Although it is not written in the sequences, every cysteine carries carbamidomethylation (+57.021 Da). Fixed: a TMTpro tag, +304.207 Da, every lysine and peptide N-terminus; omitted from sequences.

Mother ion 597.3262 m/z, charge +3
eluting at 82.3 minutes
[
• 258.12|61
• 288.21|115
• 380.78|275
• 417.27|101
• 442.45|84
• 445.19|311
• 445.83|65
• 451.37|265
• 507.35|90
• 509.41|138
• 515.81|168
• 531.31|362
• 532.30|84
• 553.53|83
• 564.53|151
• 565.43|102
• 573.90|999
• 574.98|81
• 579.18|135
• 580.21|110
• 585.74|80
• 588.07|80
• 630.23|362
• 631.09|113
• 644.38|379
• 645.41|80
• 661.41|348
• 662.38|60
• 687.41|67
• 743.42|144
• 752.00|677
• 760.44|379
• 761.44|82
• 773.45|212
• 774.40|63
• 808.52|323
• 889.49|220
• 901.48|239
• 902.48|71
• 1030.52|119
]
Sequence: LDQVEQELNELR
Probability: 0.99
Lower-ranked matches: none
Modified residues: only the fixed ones; Calculated mass: 1788.9542 Da; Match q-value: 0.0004; From protein: Structural maintenance of chromosomes protein 3 (SMC3, Q9UQE7); Position in protein: 840-851; Measured neutral mass: 1788.957 Da
Assigned peaks: y2 = 288.21, b4++ = 380.78, y3 = 417.27, y7-H2O++ = 442.45, y7++ = 451.37, b6++ = 509.41, y8++ = 515.81, y4 = 531.31, y4 isotope = 532.30, b7++ = 573.90, b8++ = 630.23, y5 = 644.38, y5 isotope = 645.41, b3 = 661.41, b3 isotope = 662.38, b10++ = 752.00, b4 = 760.44, b4 isotope = 761.44, y6 = 773.45, y6 isotope = 774.40, b11++ = 808.52, b5 = 889.49, y7 = 901.48, y7 isotope = 902.48, y8 = 1030.52

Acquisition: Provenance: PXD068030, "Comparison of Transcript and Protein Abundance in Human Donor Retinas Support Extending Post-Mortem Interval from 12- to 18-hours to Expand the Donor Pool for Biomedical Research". In terms of species, the sample is from Homo sapiens. Enzyme: trypsin. For these measurements the instrument was Orbitrap Eclipse and fragmentation was done by CID. Fragment masses are of low resolution, good to about 0.5 m/z.